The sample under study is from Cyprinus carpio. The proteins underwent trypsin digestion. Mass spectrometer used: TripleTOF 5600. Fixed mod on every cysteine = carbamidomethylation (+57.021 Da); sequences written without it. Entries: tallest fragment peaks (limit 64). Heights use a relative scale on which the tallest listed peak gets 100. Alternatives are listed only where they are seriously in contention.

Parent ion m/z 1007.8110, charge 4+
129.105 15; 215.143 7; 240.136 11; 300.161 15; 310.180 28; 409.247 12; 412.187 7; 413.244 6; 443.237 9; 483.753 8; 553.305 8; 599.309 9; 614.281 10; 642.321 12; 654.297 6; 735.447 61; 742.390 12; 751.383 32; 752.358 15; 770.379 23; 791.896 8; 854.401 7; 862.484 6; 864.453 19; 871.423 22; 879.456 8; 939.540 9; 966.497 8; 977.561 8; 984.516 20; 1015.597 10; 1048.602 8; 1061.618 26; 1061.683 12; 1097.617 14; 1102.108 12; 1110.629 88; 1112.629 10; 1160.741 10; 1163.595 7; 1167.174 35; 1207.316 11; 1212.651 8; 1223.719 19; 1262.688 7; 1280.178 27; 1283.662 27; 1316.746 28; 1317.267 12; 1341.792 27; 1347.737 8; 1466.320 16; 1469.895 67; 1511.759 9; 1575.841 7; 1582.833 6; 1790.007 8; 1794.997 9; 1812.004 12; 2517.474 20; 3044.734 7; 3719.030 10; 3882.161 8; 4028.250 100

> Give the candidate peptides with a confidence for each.
1) KEGNANGVTLLDALDAILPPSRPTDKPLRLPLQDVYK: 0.99

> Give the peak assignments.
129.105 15 [?]; 215.143 7 [?]; 240.136 11 [b2-H2O+]; 300.161 15 [?]; 310.180 28 [y2+]; 409.247 12 [y3+]; 412.187 7 [b4-NH3+]; 413.244 6 [int(LLDA)]; 443.237 9 [?]; 483.753 8 [b10-H2O++]; 553.305 8 [?]; 599.309 9 [?]; 614.281 10 [b6+]; 642.321 12 [b13++]; 654.297 6 [?]; 735.447 61 [y12++]; 742.390 12 [a8+]; 751.383 32 [?]; 752.358 15 [b8-H2O+]; 770.379 23 [b8+]; 791.896 8 [b16++]; 854.401 7 [b9-NH3+]; 862.484 6 [y7+]; 864.453 19 [?]; 871.423 22 [b9+]; 879.456 8 [?]; 939.540 9 [y25+++]; 966.497 8 [b10-H2O+]; 977.561 8 [?]; 984.516 20 [b10+]; 1015.597 10 [?]; 1048.602 8 [?]; 1061.618 26 [?]; 1061.683 12 [?]; 1097.617 14 [b11+]; 1102.108 12 [y19-NH3++]; 1110.629 88 [y19++]; 1112.629 10 [?]; 1160.741 10 [?]; 1163.595 7 [?]; 1167.174 35 [y20++]; 1207.316 11 [b34+++]; 1212.651 8 [?]; 1223.719 19 [y21++]; 1262.688 7 [?]; 1280.178 27 [b25++]; 1283.662 27 [b13+]; 1316.746 28 [y23++]; 1317.267 12 [?]; 1341.792 27 [y11+]; 1347.737 8 [?]; 1466.320 16 [y26++]; 1469.895 67 [y12+]; 1511.759 9 [b15+]; 1575.841 7 [?]; 1582.833 6 [b16+]; 1790.007 8 [?]; 1794.997 9 [?]; 1812.004 12 [?]; 2517.474 20 [y22+]; 3044.734 7 [y27+]; 3719.030 10 [b35+]; 3882.161 8 [b36+]; 4028.250 100 [precursor+]

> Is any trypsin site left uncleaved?
Missed cleavage count: 2; located after K1 and R29.

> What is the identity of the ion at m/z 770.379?
m/z 770.379 represents b8+, namely the first 8 residues (KEGNANGV), charge 1+.

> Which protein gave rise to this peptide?
Elongation factor 1-alpha (A0A8C1NZN1), residues 219 to 255 (other genes whose proteins hold it: 4).